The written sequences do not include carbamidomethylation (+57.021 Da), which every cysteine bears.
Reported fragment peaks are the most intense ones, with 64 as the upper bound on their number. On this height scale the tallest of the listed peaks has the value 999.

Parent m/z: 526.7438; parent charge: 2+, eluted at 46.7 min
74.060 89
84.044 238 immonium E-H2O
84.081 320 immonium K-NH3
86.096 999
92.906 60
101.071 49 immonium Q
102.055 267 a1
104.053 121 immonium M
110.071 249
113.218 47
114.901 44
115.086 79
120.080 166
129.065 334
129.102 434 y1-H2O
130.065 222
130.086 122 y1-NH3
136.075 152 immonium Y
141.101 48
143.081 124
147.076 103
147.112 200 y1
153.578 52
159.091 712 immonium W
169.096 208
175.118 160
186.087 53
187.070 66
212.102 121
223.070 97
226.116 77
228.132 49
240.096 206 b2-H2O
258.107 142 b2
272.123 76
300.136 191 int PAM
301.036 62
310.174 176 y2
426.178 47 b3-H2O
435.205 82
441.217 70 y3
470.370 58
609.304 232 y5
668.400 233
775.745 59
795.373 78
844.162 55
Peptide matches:
- EQWPAMYK [0.99]
Monoisotopic mass: 1051.4797 Da
Backbone bonds with an ion: 5 of 7
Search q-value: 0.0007
Protein: Appr-1-p processing enzyme family protein (NITMOv2_0033, A0A0K2G7B8)
Protein positions: 37-44
Protein's organism: Nitrospira moscoviensis
Measured neutral mass: 1051.473 Da
Order not fixed by the main ion series: E1-Q2, P4-A5

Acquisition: Taxonomy: Nitrospira moscoviensis. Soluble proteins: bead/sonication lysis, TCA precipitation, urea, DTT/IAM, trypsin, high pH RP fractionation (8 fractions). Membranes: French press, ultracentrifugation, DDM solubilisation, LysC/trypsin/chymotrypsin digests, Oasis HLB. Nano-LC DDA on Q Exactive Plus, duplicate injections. Experimental condition: run type: fraction series; strain: M-1; genome: NZ_CP011801.1; material: cells; medium: NOB mineral salts medium with nitrite; setting: membrane bioreactor, steady state; extract: soluble protein fraction, high pH reversed-phase fractionated; fraction: high pH fraction 4. Enzyme used for proteolysis: trypsin.